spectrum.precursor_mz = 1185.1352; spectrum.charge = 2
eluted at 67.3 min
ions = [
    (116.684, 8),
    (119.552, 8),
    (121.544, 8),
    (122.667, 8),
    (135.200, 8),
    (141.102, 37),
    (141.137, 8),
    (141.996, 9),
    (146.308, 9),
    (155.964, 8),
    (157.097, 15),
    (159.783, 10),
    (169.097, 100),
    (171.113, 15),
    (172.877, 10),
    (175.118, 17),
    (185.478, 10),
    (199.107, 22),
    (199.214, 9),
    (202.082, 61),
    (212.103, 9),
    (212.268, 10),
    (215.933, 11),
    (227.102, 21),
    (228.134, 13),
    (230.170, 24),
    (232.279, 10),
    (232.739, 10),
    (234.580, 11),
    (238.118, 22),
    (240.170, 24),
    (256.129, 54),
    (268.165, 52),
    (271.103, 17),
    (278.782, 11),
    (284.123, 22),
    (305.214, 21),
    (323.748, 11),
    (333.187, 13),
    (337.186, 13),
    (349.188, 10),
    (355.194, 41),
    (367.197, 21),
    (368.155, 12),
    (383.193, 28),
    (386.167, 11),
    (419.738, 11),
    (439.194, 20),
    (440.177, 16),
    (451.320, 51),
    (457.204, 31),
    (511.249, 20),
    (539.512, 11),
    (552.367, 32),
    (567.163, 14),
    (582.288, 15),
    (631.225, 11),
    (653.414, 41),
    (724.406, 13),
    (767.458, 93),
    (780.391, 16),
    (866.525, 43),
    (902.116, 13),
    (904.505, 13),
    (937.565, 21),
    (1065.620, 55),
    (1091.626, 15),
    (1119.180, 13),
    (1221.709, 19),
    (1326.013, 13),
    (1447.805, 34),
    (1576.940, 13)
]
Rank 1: NSSPAVPAPTPEGVQAVNTTK[TMTpro]
Estimated probability: 0.99
Other contenders: nothing close
Modified residues: a TMTpro tag on K21 | Calculated monoisotopic mass: 2368.2559 Da | Error: -0.0 ppm | Share of listed intensity explained: 54% | Bonds covered: 12 of 20 | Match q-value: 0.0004 | Protein's organism: Mus musculus
Explained peaks: y1 +K[TMTpro] = 451.320 | y2 +T = 552.367 | y3 +T = 653.414 | y4 +N = 767.458 | y5 +V = 866.525 | y6 +A = 937.565 | y7 +Q = 1065.620 | y9 +GV = 1221.709 | y11 +PE = 1447.805 | y11++ = 724.406 | b2 +NS = 202.082 | b4 +SP = 386.167 | b5 +A = 457.204 | b3-H2O = 271.103 | b4-H2O = 368.155 | b5-H2O = 439.194 | b5-NH3 = 440.177 | internal SPA-H2O = 238.118 | internal SPA = 256.129 | internal PAV = 268.165 | internal PEG = 284.123 | internal PAPT = 367.197 | internal PEGV = 383.193 | internal PEGVQ = 511.249 | internal PEGVQA = 582.288 | intact tag = 305.214

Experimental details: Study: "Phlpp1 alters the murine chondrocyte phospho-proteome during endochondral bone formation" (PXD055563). Organism(s): Mus musculus. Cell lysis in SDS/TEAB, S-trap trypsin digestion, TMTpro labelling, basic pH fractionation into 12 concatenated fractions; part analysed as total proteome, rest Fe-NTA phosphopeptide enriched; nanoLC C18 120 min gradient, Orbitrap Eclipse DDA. Sample conditions: material: chondrocytes; extract: total protein (unenriched); fraction: 05. Protein cleavage by trypsin.